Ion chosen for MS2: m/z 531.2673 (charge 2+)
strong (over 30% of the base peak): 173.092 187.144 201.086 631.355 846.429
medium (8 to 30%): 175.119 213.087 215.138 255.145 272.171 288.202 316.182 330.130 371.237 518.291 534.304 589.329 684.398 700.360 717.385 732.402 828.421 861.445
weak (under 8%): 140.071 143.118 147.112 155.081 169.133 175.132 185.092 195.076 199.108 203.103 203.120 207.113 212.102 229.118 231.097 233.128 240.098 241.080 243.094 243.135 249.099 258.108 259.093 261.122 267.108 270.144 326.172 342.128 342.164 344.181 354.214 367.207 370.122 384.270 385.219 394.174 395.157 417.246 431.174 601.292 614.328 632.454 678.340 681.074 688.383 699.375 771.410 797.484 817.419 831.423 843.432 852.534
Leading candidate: AEETPYVPR
Estimated confidence: 99%
Formula: C47H72N12O16 | Calculated mass: 1060.5189 Da | Error: +1.1 ppm | Explained intensity: 54% | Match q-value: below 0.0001 | Protein's organism: Bdellovibrio bacteriovorus | Observed mass: 1060.520 Da
Annotated peaks: 173.092 is a2 | 175.119 is y1 | 199.108 is int. TP | 201.086 is b2 | 203.103 is int. ET-CO | 213.087 is int. ET-H2O | 231.097 is int. ET | 233.128 is int. PY-CO | 241.080 is int. EE-H2O | 255.145 is y2-NH3 | 259.093 is int. EE | 261.122 is int. PY | 272.171 is y2 | 316.182 is y5 2+ | 330.130 is b3 | 354.214 is y3-NH3 | 371.237 is y3 | 431.174 is b4 | 534.304 is y4 | 614.328 is y5-NH3 | 631.355 is y5 | 732.402 is y6 | 843.432 is y7-H2O | 861.445 is y7

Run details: Sample conditions: organism: Bdellovibrio bacteriovorus; material: cells; extract: whole cell extract; method: Q Exactive, HCD, 120 min gradient. The digesting enzyme was trypsin. The fragments were produced by HCD.